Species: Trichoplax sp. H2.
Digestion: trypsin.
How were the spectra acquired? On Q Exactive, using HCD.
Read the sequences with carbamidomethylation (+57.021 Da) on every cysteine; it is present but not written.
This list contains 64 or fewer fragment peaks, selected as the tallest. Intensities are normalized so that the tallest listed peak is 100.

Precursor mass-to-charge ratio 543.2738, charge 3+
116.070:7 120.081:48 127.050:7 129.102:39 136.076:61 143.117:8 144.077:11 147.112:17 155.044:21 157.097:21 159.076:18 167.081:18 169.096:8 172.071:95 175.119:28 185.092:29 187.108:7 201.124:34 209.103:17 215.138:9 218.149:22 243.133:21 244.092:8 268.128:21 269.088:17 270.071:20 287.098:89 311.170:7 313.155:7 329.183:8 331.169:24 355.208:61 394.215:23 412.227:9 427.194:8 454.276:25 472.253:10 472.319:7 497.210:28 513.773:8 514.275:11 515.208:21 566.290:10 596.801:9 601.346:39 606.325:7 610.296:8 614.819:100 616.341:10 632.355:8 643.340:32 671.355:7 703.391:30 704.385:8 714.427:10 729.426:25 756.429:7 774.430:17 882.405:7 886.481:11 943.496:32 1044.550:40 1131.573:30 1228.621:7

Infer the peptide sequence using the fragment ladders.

The 3+ precursor ion, m/z 543.2738, has neutral mass 1626.800 Da.

The y series goes from the C-terminus, and its starting value is water plus a proton (19.018):
y1 147.112: +128.094 = K
y2 218.149: +71.037 = A
y3 355.208: +137.059 = H
y4 454.276: +99.068 = V
y5 601.346: +147.070 = F
y6 714.427: +113.081 = L/I
y8 886.481: +172.054 = a gap that could be D + G
y9 943.496: +57.015 = G
y10 1044.550: +101.054 = T
y11 1131.573: +87.023 = S
y12 1228.621: +97.048 = P
Final y -> MH+: 399.19 = a gap, left open

We read the b series from the N-terminus, starting from a proton (1.007):
b2 172.071: +171.064 = a gap that could be G + N
b3 287.098: +115.027 = D

From b 287.098, y 1228.621 and the neutral mass: 113.10 = L/I

Putting the steps together: {171.064}DLPSTG{172.054}LFVHAK. This is not a full sequence. I and L are not distinguished.

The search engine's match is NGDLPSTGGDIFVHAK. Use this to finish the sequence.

171.064 Da is NG, whose residues add up to 171.064.
172.054 Da is GD, whose residues add up to 172.048.
Total: 1626.800 Da calculated, 1626.800 Da from the precursor.

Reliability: 99%
Matched peaks: 120.081 -> Imm-F; 129.102 -> y1-H2O; 144.077 -> a2; 147.112 -> y1; 155.044 -> b2-NH3; 157.097 -> internal PS-CO; 159.076 -> internal TG; 167.081 -> internal PS-H2O; 172.071 -> b2; 185.092 -> internal PS; 201.124 -> y2-NH3; 209.103 -> internal HA; 218.149 -> y2; 269.088 -> b3-H2O; 270.071 -> b3-NH3; 287.098 -> b3; 355.208 -> y3; 454.276 -> y4; 472.253 -> y9++; 513.773 -> y10-H2O++; 515.208 -> internal PSTGGD; 566.290 -> y11++; 601.346 -> y5; 614.819 -> y12++; 671.355 -> y13++; 714.427 -> y6; 886.481 -> y8; 943.496 -> y9; 1044.550 -> y10; 1131.573 -> y11; 1228.621 -> y12